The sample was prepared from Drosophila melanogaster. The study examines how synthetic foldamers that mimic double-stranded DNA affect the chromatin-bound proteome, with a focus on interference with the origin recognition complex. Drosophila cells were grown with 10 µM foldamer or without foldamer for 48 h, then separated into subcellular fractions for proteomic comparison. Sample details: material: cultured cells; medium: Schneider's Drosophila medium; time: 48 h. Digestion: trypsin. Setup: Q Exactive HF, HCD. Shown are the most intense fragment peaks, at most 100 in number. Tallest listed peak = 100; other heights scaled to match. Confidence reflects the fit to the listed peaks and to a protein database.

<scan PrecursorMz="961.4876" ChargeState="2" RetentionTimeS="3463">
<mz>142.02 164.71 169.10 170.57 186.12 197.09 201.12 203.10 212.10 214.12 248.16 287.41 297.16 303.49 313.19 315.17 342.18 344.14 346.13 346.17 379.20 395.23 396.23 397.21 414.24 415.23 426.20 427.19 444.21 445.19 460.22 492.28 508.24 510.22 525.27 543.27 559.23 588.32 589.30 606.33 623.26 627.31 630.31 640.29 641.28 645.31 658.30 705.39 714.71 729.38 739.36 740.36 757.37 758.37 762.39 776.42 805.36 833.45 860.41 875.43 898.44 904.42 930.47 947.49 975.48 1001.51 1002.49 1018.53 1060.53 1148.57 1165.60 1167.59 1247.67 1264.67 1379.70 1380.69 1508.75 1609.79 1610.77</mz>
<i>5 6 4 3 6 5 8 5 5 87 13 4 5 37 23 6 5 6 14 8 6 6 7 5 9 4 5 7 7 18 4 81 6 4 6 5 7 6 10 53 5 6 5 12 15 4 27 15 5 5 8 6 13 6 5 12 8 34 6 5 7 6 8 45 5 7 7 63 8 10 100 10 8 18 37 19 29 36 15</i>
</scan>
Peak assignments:
- 248.16: y2
- 395.23: y3
- 492.28: y4
- 606.33: y5
- 705.39: y6
- 776.42: y7
- 833.45: y8
- 947.49: y9
- 1018.53: y10
- 1165.60: y11
- 1264.67: y12
- 1379.70: y13
- 1508.75: y14
- 1609.79: y15
- 214.12: b2
- 313.19: b3
- 414.24: b4
- 658.30: b6
- 757.37: b7
- 975.48: b9
- 588.32: y5-H2O
- 589.30: y5-NH3
- 930.47: y9-NH3
- 1001.51: y10-NH3
- 1148.57: y11-NH3
- 197.09: b2-NH3
- 396.23: b4-H2O
- 397.21: b4-NH3
- 525.27: b5-H2O
- 640.29: b6-H2O
- 641.28: b6-NH3
- 739.36: b7-H2O
- 740.36: b7-NH3
- 186.12: a2
- 630.31: a6
- 729.38: a7
- 201.12: internal VT
- 212.10: internal NP
- 297.16: internal NVT-H2O
- 315.17: internal NVT
- 346.13: internal TED
- 444.21: internal NVTE
- 445.19: internal VTED
- 460.22: internal NPFT
Putative peptide: VNVTEDVFANGAVNPFTK (0.99)
Elemental formula: C86H132N22O28
Intensity explained: 78%
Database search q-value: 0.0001